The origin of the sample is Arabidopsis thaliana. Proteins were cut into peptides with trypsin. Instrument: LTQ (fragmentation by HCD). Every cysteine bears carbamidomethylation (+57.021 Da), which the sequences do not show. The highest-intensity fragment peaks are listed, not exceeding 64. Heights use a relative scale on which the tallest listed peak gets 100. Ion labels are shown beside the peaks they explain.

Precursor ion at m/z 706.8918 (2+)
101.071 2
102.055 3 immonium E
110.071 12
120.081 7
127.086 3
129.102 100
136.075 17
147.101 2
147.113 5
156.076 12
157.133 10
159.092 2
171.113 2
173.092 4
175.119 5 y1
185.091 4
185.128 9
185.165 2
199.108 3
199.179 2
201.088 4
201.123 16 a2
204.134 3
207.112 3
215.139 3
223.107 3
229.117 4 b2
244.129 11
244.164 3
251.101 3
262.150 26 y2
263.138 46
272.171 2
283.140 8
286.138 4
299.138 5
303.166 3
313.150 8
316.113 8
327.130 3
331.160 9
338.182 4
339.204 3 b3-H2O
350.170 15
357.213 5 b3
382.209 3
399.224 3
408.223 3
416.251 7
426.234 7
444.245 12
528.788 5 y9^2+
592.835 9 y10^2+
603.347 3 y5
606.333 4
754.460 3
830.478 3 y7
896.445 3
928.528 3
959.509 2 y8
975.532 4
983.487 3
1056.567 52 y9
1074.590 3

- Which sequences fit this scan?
  1. DLKPENLLLDSR (confident)

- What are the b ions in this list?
  b2 and b3.

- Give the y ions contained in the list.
  y1, y2, y5, y7, y8, y9 and y10.

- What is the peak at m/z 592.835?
  For m/z 592.835, the assignment is y10^2+: the last 10 residues (KPENLLLDSR), charge 2+.

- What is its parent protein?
  SNF1-related protein kinase catalytic subunit alpha KIN11 (KIN11, P92958), residues 143 to 154 (not unique: other genes encoding it, 1).